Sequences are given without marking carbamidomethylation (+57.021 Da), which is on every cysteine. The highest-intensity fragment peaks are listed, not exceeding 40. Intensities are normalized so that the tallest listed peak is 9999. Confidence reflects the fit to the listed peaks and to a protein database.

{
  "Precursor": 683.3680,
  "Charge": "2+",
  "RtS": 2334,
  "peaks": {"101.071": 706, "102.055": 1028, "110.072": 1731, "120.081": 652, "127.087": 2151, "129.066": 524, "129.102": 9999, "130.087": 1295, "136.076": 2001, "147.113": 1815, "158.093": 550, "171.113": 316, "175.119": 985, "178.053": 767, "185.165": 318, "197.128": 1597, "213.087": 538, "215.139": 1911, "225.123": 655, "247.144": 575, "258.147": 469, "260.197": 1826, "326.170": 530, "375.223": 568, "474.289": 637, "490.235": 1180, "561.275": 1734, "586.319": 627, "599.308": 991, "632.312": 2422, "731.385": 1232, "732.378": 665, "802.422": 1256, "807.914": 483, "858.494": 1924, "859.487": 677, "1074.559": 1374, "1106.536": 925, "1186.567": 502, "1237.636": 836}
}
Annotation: 147.113 (y1); 260.197 (y2); 375.223 (y3); 474.289 (y4); 858.494 (y8); 1074.559 (y10); 1237.636 (y11); 1106.536 (b10); 129.102 (y1-H2O); 130.087 (y1-NH3); 490.235 (b4-H2O); 599.308 (internal PTSVVD); 102.055 (immonium E); 136.076 (immonium Y)
Peptide call: KYSEPTSVVDLK
Assignment confidence: 99%
Runners-up: none
Calculated mass: 1364.7187 Da
Precursor error: +2.0 ppm
Protein match: Endoplasmic reticulum transmembrane protein (DPMN_005092, A0A9D4MSU0)
Protein positions: 72-83
Species: Dreissena polymorpha
Stretches of unproven order: S3-E4, P5-V8

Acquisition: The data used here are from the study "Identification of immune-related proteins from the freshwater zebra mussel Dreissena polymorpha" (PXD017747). The sample was prepared from Dreissena polymorpha. Protein digestion was performed with trypsin. MS instrument: Q Exactive HF.